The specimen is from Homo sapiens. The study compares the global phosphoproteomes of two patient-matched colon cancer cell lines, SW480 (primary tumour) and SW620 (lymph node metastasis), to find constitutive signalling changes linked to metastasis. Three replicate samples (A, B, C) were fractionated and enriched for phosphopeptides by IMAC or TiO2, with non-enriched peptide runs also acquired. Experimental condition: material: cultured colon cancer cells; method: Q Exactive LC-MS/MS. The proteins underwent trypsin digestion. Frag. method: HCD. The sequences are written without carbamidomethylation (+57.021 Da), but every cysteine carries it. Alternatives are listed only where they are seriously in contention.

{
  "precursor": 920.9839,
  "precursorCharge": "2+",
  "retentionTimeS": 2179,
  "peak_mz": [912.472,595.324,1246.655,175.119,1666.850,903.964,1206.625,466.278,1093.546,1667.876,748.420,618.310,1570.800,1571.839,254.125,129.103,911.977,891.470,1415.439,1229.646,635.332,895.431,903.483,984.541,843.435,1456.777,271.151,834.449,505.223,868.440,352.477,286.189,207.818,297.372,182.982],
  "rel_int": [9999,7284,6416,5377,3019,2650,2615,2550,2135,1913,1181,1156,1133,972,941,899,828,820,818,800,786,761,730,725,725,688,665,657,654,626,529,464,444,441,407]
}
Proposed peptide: NRNHLLHVFDEYKR
ID confidence: 0.99
Could also be: nothing close
Elemental formula: C82H125N27O22
Monoisotopic mass: 1839.9492 Da
Precursor error: +2.2 ppm
Intensity explained: 78%
Protein match: Annexin A4 (ANXA4, P09525)
Protein's organism: Homo sapiens
Precursor neutral mass: 1839.953 Da
Residues whose order the peaks leave open: N1-R2, H4-L5, H7-V8, F9-D10, Y12-K13
Identified fragments: [(912.472, "p-NH3^2+"), (595.324, "y4"), (1246.655, "b10"), (175.119, "y1"), (1666.850, "b13"), (1206.625, "y9"), (466.278, "y3"), (1093.546, "y8"), (748.420, "b6"), (618.310, "b5-NH3"), (1570.800, "y12"), (254.125, "b2-NH3"), (911.977, "p-H2O^2+"), (635.332, "b5"), (984.541, "b8"), (1456.777, "y11"), (271.151, "b2"), (505.223, "b4-NH3"), (868.440, "b7-NH3"), (286.189, "y2-NH3")]